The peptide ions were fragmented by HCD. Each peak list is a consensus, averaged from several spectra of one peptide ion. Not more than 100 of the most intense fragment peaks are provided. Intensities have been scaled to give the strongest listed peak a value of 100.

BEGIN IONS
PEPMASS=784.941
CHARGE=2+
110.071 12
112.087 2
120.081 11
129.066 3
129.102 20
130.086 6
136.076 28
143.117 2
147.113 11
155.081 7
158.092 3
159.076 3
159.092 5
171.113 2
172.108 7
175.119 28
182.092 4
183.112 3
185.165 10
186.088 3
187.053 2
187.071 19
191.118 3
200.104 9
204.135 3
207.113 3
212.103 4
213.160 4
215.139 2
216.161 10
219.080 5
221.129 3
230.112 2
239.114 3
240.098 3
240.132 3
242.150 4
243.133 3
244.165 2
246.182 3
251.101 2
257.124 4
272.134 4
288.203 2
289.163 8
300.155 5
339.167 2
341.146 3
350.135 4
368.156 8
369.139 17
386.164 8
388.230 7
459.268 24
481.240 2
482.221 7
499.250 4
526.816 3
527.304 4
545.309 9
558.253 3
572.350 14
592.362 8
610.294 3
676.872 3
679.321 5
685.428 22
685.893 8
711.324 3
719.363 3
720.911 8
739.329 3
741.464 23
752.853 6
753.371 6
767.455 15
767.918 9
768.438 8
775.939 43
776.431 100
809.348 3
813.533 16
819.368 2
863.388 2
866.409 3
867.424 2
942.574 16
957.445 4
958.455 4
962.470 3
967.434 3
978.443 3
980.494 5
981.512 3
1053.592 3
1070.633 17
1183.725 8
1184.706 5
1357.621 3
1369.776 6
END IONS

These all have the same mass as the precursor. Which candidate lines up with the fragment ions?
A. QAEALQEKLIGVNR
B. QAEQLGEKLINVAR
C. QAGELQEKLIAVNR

QAGELQEKLIAVNR (C).

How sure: secure, 99%
Peak labels: 175.119 y1 +R; 289.163 y2 +N; 388.230 y3 +V; 459.268 y4 +A; 572.350 y5 +I; 685.428 y6 +L; 813.533 y7 +K; 942.574 y8 +E; 1070.633 y9 +Q; 1183.725 y10 +L; 592.362 y10++; 1369.776 y12 +GE; 720.911 y13++ +A; 200.104 b2 +QA; 257.124 b3 +G; 386.164 b4 +E; 499.250 b5 +L; 158.092 y1-NH3; 272.134 y2-NH3; 1053.592 y9-NH3; 526.816 y9-H2O++; 527.304 y9-NH3++; 676.872 y12-NH3++; 182.092 b2-H2O; 239.114 b3-H2O; 240.098 b3-NH3; 368.156 b4-H2O; 369.139 b4-NH3; 481.240 b5-H2O; 482.221 b5-NH3; 739.329 b7-NH3; 867.424 b8-NH3; 980.494 b9-NH3; 172.108 a2; 775.939 prec-H2O++; 776.431 prec-NH3++; 129.066 AG internal; 143.117 AV-CO internal; 159.076 GE-CO internal; 171.113 AV internal; 187.071 GE internal; 215.139 EL-CO internal; 242.150 LQ internal; 243.133 EL internal; 300.155 GEL internal; 112.087 R-NH3 immonium; 981.512 b9-NH3 isotope